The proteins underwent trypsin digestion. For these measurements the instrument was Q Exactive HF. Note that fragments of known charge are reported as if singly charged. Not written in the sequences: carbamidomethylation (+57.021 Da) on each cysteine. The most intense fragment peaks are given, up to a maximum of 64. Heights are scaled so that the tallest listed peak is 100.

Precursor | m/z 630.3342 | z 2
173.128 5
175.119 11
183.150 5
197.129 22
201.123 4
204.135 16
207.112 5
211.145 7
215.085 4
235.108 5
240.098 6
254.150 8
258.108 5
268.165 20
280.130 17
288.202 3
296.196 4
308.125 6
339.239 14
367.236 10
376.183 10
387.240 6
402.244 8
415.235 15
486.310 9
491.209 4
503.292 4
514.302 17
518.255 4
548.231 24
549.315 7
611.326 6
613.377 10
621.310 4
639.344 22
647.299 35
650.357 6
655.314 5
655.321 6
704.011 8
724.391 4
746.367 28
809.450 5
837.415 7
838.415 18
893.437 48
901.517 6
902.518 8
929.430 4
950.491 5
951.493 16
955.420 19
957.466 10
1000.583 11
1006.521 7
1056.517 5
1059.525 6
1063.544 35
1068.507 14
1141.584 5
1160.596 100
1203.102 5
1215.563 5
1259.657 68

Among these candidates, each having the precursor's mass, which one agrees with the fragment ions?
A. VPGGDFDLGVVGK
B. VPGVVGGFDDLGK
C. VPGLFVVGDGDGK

Option C. Count of matched b and y ions: 8 for A, 8 for B and 15 for C.

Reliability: very high, 99%
Fragment matches: 1160.596 -> y_12, 1259.657 -> prec, 893.437 -> y_9, 1063.544 -> y_11, 647.299 -> y_7, 746.367 -> y_8, 548.231 -> y_6, 197.129 -> b_2, 268.165 -> internal PGL, 514.302 -> b_5, 204.135 -> y_2, 415.235 -> internal PGLF, 339.239 -> a_4, 367.236 -> b_4, 376.183 -> y_4, 613.377 -> b_6, 486.310 -> a_5, 254.150 -> b_3, 1006.521 -> y_10, 491.209 -> y_5